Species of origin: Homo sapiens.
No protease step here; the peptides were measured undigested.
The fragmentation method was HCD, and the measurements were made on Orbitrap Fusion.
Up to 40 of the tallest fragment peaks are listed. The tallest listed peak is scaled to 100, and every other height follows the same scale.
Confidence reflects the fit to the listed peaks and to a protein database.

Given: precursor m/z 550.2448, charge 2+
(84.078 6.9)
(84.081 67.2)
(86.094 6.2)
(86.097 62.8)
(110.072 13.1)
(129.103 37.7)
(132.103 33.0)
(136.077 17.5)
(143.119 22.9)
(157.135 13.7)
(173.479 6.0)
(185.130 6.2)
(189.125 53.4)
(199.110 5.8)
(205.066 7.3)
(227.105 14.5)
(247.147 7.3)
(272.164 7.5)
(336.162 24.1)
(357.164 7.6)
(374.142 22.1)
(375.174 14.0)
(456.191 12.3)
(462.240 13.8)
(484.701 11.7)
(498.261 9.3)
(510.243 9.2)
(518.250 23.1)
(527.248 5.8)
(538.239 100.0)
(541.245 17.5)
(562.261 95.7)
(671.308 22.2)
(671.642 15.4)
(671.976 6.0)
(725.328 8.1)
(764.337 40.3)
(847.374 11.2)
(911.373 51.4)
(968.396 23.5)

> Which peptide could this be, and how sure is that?
KMDYPEM[Oxidation]GL, probability 99%

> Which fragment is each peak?
| m/z | ion |
|---|---|
| 132.10 | y1 |
| 189.13 | y2 |
| 336.16 | y3 |
| 562.26 | y5 |
| 725.33 | y6 |
| 375.17 | b3 |
| 538.24 | b4 |
| 764.34 | b6 |
| 911.37 | b7 |
| 456.19 | b7(2+) |
| 968.40 | b8 |
| 484.70 | b8(2+) |
| 272.16 | y3-CH4SO |
| 498.26 | y5-CH4SO |
| 357.16 | b3-H2O |
| 847.37 | b7-CH4SO |
| 510.24 | a4 |
| 518.25 | prec-CH4SO(2+) |
| 541.25 | prec-H2O(2+) |
| 199.11 | int PE-CO |
| 205.07 | int M[Oxidation]G |
| 227.11 | int PE |
| 374.14 | int PEM[Oxidation] |
| 84.08 | imm. K-NH3 |
| 86.10 | imm. L/I |
| 136.08 | imm. Y |

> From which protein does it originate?
Caspase-3 (CASP3, P42574), residues 38 to 46.

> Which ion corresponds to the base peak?
It is b4 at m/z 538.239: the first 4 residues (KMDY), charge 1+.